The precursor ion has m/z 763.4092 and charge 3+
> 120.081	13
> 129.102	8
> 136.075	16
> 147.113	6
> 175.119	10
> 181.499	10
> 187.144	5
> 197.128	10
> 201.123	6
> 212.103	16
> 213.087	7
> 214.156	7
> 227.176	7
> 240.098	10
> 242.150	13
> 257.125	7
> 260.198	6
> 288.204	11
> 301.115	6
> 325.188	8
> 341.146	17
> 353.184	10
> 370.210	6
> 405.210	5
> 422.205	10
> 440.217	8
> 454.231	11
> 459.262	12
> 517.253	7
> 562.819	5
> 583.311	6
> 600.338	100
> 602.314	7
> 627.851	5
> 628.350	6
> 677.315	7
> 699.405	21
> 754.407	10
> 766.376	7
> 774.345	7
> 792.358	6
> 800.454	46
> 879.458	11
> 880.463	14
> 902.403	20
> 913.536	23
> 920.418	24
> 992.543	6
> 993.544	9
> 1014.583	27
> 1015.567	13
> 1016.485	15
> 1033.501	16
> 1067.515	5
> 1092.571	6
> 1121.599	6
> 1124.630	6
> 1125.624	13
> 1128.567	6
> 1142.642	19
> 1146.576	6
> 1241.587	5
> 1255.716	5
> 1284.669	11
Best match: QQLSYGDQLLQTLTVPNELK
Confidence: very high, 99%
PTMs: none
Elemental formula: C101H166N26O34
Precursor mass error: -0.1 ppm
Backbone bonds with an ion: 13 of 19
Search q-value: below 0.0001
Source protein: Phosphodiesterase (TGME49_293000, A0A125YIU9)
Precursor neutral mass: 2287.206 Da
Labelled peaks:
m/z 129.102: y1-H2O
m/z 136.075: imm Y
m/z 147.113: y1
m/z 197.128: int VP
m/z 201.123: int LS
m/z 212.103: int PN
m/z 214.156: int QL-CO
m/z 227.176: int LL
m/z 240.098: b2-NH3
m/z 242.150: int QL
m/z 257.125: b2
m/z 260.198: y2
m/z 301.115: int GDQ
m/z 341.146: int PNE
m/z 353.184: b3-NH3
m/z 370.210: b3
m/z 440.217: b4-NH3
m/z 454.231: int PNEL
m/z 562.819: y10-H2O++
m/z 583.311: y5-NH3
m/z 600.338: y5
m/z 699.405: y6
m/z 774.345: b7-H2O
m/z 792.358: b7
m/z 800.454: y7
m/z 902.403: b8-H2O
m/z 913.536: y8
m/z 920.418: b8
m/z 1014.583: y9
m/z 1033.501: b9
m/z 1124.630: y10-H2O
m/z 1125.624: y10-NH3
m/z 1128.567: b10-H2O
m/z 1142.642: y10
m/z 1146.576: b10
m/z 1255.716: y11

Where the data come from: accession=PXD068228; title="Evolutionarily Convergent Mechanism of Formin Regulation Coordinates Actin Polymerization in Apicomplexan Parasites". Species of origin: Toxoplasma gondii ME49. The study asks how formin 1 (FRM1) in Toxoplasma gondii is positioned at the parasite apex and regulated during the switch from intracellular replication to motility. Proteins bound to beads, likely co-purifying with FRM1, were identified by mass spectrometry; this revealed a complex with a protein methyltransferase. Sample details: strain: ME49; extract: in-gel tryptic digest. The protease used was trypsin. Which instrument? Orbitrap Eclipse.